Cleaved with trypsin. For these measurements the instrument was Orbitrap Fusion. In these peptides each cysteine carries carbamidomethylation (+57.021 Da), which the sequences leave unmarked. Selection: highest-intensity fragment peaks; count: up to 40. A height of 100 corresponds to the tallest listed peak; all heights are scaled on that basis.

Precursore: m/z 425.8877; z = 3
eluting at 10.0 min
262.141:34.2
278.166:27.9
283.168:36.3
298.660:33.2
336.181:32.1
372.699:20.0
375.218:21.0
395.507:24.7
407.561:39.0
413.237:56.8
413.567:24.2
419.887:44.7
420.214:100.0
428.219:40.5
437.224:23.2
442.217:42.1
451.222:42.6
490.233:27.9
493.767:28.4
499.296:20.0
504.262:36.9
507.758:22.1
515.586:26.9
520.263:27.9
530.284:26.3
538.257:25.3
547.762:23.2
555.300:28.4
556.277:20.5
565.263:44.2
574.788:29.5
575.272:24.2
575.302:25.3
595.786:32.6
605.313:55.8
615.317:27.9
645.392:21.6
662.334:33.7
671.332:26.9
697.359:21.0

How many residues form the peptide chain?
It contains 11 residues.

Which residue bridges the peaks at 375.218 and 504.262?
The gap amounts to 129.044; the matching residue is glutamate (E) at residue mass 129.043.

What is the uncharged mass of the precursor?
1274.641 Da, the result of (m/z minus 1.00728) times 3.

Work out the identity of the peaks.
262.141 [y2+] | 298.660 [b5-H2O++] | 336.181 [b6++] | 375.218 [y3+] | 419.887 [parent-H2O+++] | 420.214 [parent-NH3+++] | 442.217 [b8-H2O++] | 451.222 [b8++] | 499.296 [b4+] | 504.262 [y4+] | 507.758 [b9++] | 556.277 [b10-H2O++] | 605.313 [y5+] | 662.334 [y6+]

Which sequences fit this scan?
VRKDDGTELDK, probability 99%